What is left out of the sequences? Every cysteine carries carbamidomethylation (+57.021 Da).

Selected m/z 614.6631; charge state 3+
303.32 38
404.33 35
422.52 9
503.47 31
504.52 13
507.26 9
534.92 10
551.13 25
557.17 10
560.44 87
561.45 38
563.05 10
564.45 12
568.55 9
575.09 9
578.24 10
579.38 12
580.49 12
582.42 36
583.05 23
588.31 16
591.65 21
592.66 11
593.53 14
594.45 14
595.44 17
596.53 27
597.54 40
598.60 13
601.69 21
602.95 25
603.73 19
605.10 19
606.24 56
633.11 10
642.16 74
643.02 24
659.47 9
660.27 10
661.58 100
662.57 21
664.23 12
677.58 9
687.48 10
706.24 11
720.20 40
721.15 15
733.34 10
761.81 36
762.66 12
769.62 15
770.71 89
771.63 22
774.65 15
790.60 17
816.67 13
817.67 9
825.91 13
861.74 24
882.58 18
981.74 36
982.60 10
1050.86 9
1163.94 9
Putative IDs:
1. SSQGFVYLVSLTGVTGAR - 0.99
Monoisotopic mass: 1840.9683 Da | Precursor error: -0.5 ppm | Explained intensity: 59% | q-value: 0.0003
Annotation: 303.32 = y3 or b3; 404.33 = y4; 503.47 = y5; 504.52 = y5 M+1; 507.26 = b5; 534.92 = b10^2+; 560.44 = y6; 561.45 = y6 M+1; 582.42 = b11-H2O^2+; 591.65 = b11^2+; 606.24 = b6; 633.11 = b12-H2O^2+; 642.16 = b12^2+; 661.58 = y7; 662.57 = y7 M+1; 720.20 = b14^2+; 761.81 = b15-H2O^2+ or y15-H2O^2+; 769.62 = b7; 770.71 = y15^2+ or b15^2+; 774.65 = y8; 861.74 = y9; 882.58 = b8; 981.74 = b9; 982.60 = b9 M+1

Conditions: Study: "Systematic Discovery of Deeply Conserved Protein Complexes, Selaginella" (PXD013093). The specimen is from Selaginella moellendorffii. Enzymatic digestion was performed using trypsin. Note that the instrument was Orbitrap Fusion Lumos. Fragment tolerance: 0.5 m/z.